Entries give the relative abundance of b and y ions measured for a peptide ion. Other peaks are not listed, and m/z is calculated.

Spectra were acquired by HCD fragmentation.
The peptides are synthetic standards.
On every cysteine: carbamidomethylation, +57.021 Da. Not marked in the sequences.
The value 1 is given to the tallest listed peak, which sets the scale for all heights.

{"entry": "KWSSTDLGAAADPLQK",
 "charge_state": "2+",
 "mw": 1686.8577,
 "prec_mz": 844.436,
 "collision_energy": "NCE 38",
 "peakList": [[147.11, 0.221, "y1+"], [275.17, 0.326, "y2+"], [315.18, 0.084, "b2+"], [388.26, 0.116, "y3+"], [402.21, 0.053, "b3+"], [485.31, 1.000, "y4+"], [600.34, 0.053, "y5+"], [671.37, 0.032, "y6+"], [705.32, 0.126, "b6+"], [742.41, 0.053, "y7+"], [818.40, 0.042, "b7+"], [870.47, 0.105, "y9+"], [875.43, 0.084, "b8+"], [946.46, 0.126, "b9+"], [983.55, 0.032, "y10+"], [1098.58, 0.074, "y11+"], [1203.56, 0.147, "b12+"]]}

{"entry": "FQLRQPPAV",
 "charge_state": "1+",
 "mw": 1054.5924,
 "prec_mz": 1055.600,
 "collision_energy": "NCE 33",
 "peakList": [[276.13, 0.300, "b2+"], [286.18, 0.180, "y3+"], [383.23, 1.000, "y4+"], [389.22, 0.080, "b3+"], [545.32, 0.810, "b4+"], [667.39, 0.040, "y6+"], [673.38, 0.490, "b5+"], [770.43, 0.020, "b6+"], [780.47, 0.040, "y7+"], [938.52, 0.070, "b8+"]]}

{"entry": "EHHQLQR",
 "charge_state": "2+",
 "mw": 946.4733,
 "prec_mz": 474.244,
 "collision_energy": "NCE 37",
 "peakList": [[175.12, 0.430, "y1+"], [267.11, 0.430, "b2+"], [303.18, 0.170, "y2+"], [341.19, 0.380, "y5++"], [404.17, 0.060, "b3+"], [409.72, 0.130, "y6++"], [416.26, 0.290, "y3+"], [544.32, 0.690, "y4+"], [681.38, 1.000, "y5+"]]}

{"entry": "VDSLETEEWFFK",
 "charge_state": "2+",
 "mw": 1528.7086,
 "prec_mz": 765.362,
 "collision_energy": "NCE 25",
 "peakList": [[147.11, 0.180, "y1+"], [215.10, 0.550, "b2+"], [294.18, 0.310, "y2+"], [302.13, 0.570, "b3+"], [415.22, 0.110, "b4+"], [441.25, 0.310, "y3+"], [544.26, 0.170, "b5+"], [558.26, 0.020, "y8++"], [614.80, 0.030, "y9++"], [627.33, 0.210, "y4+"], [645.31, 0.040, "b6+"], [658.31, 0.080, "y10++"], [715.83, 0.010, "y11++"], [756.37, 0.540, "y5+"], [774.35, 0.030, "b7+"], [885.41, 0.330, "y6+"], [903.39, 0.040, "b8+"], [986.46, 1.000, "y7+"], [1089.47, 0.040, "b9+"], [1115.50, 0.970, "y8+"], [1228.59, 0.180, "y9+"], [1236.54, 0.030, "b10+"], [1315.62, 0.370, "y10+"], [1383.61, 0.020, "b11+"], [1430.65, 0.160, "y11+"]]}

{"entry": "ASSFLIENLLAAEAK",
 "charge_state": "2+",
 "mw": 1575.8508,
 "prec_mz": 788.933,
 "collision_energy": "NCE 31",
 "peakList": [[147.11, 0.060, "y1+"], [159.08, 0.070, "b2+"], [218.15, 0.180, "y2+"], [246.11, 0.070, "b3+"], [393.18, 0.120, "b4+"], [418.23, 0.300, "y4+"], [489.27, 0.360, "y5+"], [506.26, 0.200, "b5+"], [602.35, 0.270, "y6+"], [619.34, 0.050, "b6+"], [715.43, 0.120, "y7+"], [829.48, 0.370, "y8+"], [862.43, 0.010, "b8+"], [958.52, 1.000, "y9+"], [975.51, 0.030, "b9+"], [1071.60, 0.960, "y10+"], [1184.69, 0.380, "y11+"], [1331.76, 0.050, "y12+"], [1418.79, 0.030, "y13+"]]}

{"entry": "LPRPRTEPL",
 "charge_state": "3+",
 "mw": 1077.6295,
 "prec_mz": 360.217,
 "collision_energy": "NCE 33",
 "peakList": [[132.10, 0.030, "y1+"], [229.15, 0.140, "y2+"], [310.70, 0.120, "b5++"], [361.23, 0.110, "b6++"], [367.25, 0.020, "b3+"], [425.75, 1.000, "b7++"], [434.75, 0.040, "y7++"], [474.27, 0.420, "b8++"], [483.28, 0.440, "y8++"], [712.40, 0.100, "y6+"]]}

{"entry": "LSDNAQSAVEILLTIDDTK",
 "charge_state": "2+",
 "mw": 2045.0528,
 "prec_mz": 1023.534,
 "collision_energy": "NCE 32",
 "peakList": [[147.11, 0.120, "y1+"], [201.12, 0.150, "b2+"], [248.16, 0.440, "y2+"], [316.15, 0.090, "b3+"], [363.19, 0.220, "y3+"], [430.19, 0.150, "b4+"], [478.21, 0.620, "y4+"], [501.23, 0.470, "b5+"], [591.30, 0.460, "y5+"], [629.29, 0.100, "b6+"], [692.35, 1.000, "y6+"], [716.32, 0.060, "b7+"], [805.43, 0.660, "y7+"], [918.51, 0.690, "y8+"], [1015.47, 0.040, "b10+"], [1031.60, 0.390, "y9+"], [1128.55, 0.050, "b11+"], [1160.64, 0.750, "y10+"], [1259.71, 0.720, "y11+"], [1330.75, 0.340, "y12+"], [1417.78, 0.660, "y13+"], [1545.84, 0.150, "y14+"], [1616.87, 0.070, "y15+"]]}

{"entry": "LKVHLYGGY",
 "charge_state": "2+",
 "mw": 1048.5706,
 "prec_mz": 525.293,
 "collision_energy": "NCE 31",
 "peakList": [[182.08, 1.000, "y1+"], [239.10, 0.600, "y2+"], [242.19, 0.220, "b2+"], [296.12, 0.330, "y3+"], [341.25, 0.110, "b3+"], [377.73, 0.080, "b6++"], [434.76, 0.130, "b8++"], [459.19, 0.220, "y4+"], [468.75, 0.240, "y8++"], [478.31, 0.300, "b4+"], [572.27, 0.180, "y5+"], [591.40, 0.230, "b5+"], [709.33, 0.230, "y6+"], [754.46, 0.220, "b6+"], [808.40, 0.500, "y7+"], [811.48, 0.180, "b7+"], [868.50, 0.380, "b8+"], [936.49, 0.220, "y8+"]]}

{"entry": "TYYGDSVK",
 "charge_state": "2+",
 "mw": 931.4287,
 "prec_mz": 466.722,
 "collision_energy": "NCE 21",
 "peakList": [[147.11, 0.010, "y1+"], [265.12, 0.380, "b2+"], [333.21, 0.020, "y3+"], [334.67, 0.020, "y6++"], [416.20, 0.040, "y7++"], [428.18, 0.020, "b3+"], [505.26, 0.140, "y5+"], [668.33, 1.000, "y6+"], [831.39, 0.050, "y7+"]]}

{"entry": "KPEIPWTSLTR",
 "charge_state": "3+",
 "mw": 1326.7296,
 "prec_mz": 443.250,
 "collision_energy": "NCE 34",
 "peakList": [[175.12, 0.340, "y1+"], [195.13, 0.010, "y3++"], [226.15, 0.130, "b2+"], [238.65, 0.020, "y4++"], [276.17, 0.260, "y2+"], [283.17, 0.010, "b5++"], [289.17, 0.030, "y5++"], [355.20, 0.090, "b3+"], [376.21, 0.030, "b6++"], [389.25, 0.310, "y3+"], [430.73, 0.020, "y7++"], [468.28, 0.710, "b4+"], [476.28, 1.000, "y4+"], [526.79, 0.030, "b9++"], [565.33, 0.240, "b5+"], [577.33, 0.750, "y5+"], [751.41, 0.120, "b6+"], [763.41, 0.070, "y6+"], [852.46, 0.010, "b7+"], [1052.58, 0.030, "b9+"]]}

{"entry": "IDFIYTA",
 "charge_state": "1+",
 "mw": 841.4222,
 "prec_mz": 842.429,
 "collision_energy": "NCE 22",
 "peakList": [[191.10, 0.060, "y2+"], [229.12, 0.050, "b2+"], [354.17, 0.210, "y3+"], [376.19, 1.000, "b3+"], [467.25, 0.060, "y4+"], [489.27, 0.730, "b4+"], [614.32, 0.080, "y5+"], [652.33, 0.650, "b5+"], [753.38, 0.350, "b6+"]]}

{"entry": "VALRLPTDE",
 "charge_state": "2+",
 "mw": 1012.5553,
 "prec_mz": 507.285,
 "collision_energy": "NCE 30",
 "peakList": [[148.06, 1.000, "y1+"], [171.11, 0.570, "b2+"], [263.09, 0.440, "y2+"], [277.19, 0.070, "b5++"], [325.72, 0.070, "b6++"], [433.76, 0.200, "b8++"], [440.30, 0.260, "b4+"], [457.75, 0.120, "y8++"], [461.19, 0.330, "y4+"], [553.38, 0.460, "b5+"], [574.27, 0.060, "y5+"], [730.37, 0.260, "y6+"], [751.48, 0.510, "b7+"], [843.46, 0.940, "y7+"], [866.51, 0.560, "b8+"], [914.49, 0.730, "y8+"]]}